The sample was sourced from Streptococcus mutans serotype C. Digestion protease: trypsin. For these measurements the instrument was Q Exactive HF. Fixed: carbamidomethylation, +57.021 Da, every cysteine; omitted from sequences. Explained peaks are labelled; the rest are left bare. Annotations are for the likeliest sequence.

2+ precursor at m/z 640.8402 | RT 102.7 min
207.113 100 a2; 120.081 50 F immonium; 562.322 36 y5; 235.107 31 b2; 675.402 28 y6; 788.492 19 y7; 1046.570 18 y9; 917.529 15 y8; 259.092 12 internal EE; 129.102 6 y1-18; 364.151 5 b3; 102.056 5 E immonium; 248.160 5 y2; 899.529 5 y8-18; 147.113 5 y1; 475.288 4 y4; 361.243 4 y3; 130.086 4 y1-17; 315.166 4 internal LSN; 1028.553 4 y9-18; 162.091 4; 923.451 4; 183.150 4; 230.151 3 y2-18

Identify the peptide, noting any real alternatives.
SFEELLSNLTK
Match confidence: near certain